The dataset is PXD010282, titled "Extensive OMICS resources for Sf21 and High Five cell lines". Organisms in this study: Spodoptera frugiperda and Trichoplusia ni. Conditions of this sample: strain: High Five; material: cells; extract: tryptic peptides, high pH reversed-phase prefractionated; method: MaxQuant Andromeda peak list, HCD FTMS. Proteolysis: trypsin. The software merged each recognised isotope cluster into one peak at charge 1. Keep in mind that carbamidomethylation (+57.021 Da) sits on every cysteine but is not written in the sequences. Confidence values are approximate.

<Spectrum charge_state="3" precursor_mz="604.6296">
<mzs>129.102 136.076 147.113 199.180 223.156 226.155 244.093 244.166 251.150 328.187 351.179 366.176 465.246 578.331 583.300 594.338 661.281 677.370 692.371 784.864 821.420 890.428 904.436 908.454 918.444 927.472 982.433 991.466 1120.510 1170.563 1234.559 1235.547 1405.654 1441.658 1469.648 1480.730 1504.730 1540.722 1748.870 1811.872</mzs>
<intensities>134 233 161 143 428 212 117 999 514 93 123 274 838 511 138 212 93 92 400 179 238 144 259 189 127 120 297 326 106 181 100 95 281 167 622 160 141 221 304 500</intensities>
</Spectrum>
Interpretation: HLDVINESYM(+15.99)HNVPK
Conf.: 99%
Also possible: nothing close
Formula: C79H122N22O25S
Monoisotopic mass: 1810.8672 Da
Intensity explained: 84%
Cleavages seen: 11 of 14
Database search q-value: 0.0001
Source protein: BolA-like protein DDB_G0274169 (LOC113500454, A0A7E5W9B6)
Neutral mass: 1810.867 Da
Stretches of unproven order: H1-L2, Y9-M10, H11-N12
Identified fragments: y(1) at 147.113; y(2) at 244.166; y(5) at 594.338; y(7) at 904.436; y(8) at 991.466; y(9) at 1120.510; y(10) at 1234.559; b(2) at 251.150; b(3) at 366.176; b(4) at 465.246; b(5) at 578.331; b(6) at 692.371; b(7) at 821.420; b(8) at 908.454; b(12) at 1469.648; b(13)++ at 784.864; y(1)-H2O at 129.102; y(2)-H2O at 226.155; y(6)-CH4SO at 677.370; y(8)-CH4SO at 927.472; y(10)-CH4SO at 1170.563; b(12)-CH4SO at 1405.654; a(2) at 223.156; a(12) at 1441.658; parent-CH4SO+++ at 583.300; parent at 1811.872; NE internal at 244.093; LDV internal at 328.187; HNV internal at 351.179; imm Y at 136.076